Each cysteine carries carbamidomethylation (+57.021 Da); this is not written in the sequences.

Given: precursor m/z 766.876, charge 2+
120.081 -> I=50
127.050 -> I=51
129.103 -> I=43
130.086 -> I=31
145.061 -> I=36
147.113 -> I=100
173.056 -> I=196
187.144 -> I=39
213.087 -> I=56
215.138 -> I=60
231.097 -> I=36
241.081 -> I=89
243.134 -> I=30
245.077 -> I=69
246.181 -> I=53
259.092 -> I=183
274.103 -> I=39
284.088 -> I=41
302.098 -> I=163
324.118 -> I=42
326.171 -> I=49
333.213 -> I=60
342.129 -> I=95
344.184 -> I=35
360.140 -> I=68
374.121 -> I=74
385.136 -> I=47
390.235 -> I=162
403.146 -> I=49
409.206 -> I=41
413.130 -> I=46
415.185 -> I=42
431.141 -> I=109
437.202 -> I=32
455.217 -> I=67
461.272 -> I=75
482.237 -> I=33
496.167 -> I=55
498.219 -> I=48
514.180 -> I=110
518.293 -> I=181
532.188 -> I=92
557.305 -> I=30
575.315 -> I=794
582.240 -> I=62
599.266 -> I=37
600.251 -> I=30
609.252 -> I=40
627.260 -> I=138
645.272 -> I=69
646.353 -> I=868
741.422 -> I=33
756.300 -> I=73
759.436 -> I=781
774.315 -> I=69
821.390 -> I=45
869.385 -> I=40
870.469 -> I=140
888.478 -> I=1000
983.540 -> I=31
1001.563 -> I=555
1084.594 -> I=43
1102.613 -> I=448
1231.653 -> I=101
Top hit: GDEETLELAGGAGSVK
How sure: almost certain, 99%
Chemical formula: C63H105N17O27
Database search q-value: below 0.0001
Protein: Signal recognition particle subunit SRP72 (SMACR_07024, A0A8S9A1F2)
Protein positions: 644-659
Species: Sordaria macrospora
Measured neutral mass: 1531.737 Da
Ion assignments:
ion	m/z
y1-H2O	129.10
y1-NH3	130.09
a2	145.06
y1	147.11
b2	173.06
internal-TL-CO	187.14
internal-ET-H2O	213.09
internal-TL	215.14
internal-ET	231.10
internal-EE-H2O	241.08
internal-LE	243.13
internal-DE	245.08
y2	246.18
internal-EE	259.09
a3	274.10
b3-H2O	284.09
b3	302.10
internal-ETL-H2O	326.17
y3	333.21
internal-EET-H2O	342.13
internal-ETL	344.18
internal-EET	360.14
internal-DEE	374.12
y4	390.24
a4	403.15
b4-H2O	413.13
b4	431.14
y5	461.27
b5-H2O	514.18
y6	518.29
b5	532.19
y7-H2O	557.31
y7	575.32
b6-H2O	627.26
b6	645.27
y8	646.35
y9-H2O	741.42
b7-H2O	756.30
y9	759.44
b7	774.32
b8-H2O	869.39
y10-H2O	870.47
y10	888.48
y11	1001.56
y12-H2O	1084.59
y12	1102.61
y13	1231.65

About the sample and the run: Organism(s): Sordaria macrospora. Sample conditions: strain: R19027 (wild type); genotype: wild type; genome: PRJNA391581; material: mycelium; time: 7 days; medium: BMM liquid medium; method: trypsin digestion, pH 8. The protein sample was treated with trypsin for digestion.